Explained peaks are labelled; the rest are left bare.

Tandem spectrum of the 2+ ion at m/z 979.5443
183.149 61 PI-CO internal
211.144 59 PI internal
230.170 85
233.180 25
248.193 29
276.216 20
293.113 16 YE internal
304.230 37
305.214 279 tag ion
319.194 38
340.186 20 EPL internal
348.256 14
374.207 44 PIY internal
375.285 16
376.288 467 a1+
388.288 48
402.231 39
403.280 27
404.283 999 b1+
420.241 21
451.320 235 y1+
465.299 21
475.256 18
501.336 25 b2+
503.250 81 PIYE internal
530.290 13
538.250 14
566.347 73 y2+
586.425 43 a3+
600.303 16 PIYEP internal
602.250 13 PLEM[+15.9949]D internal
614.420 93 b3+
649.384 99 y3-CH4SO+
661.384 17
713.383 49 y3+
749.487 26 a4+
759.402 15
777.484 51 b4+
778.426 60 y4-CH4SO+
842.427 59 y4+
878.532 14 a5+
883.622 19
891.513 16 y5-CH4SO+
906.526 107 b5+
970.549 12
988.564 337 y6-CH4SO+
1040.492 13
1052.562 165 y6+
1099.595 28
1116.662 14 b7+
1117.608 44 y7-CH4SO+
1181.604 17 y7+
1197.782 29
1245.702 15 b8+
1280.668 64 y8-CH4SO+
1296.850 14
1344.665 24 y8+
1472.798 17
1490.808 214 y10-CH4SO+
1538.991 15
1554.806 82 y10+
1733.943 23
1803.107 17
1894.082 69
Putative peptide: [+304.2071]-VPIYEPLEM[+15.9949]DK[+304.2071] (0.99)
Explained intensity: 84% | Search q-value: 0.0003 | Protein match: 5'-nucleotidase (Nt5e, Q61503) | Order not shown by the fragments: P6-L7

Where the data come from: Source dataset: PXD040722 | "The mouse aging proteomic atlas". The sample derives from Mus musculus. Proteins were cut into peptides with trypsin. The experiment used Orbitrap Fusion Lumos as its mass spectrometer.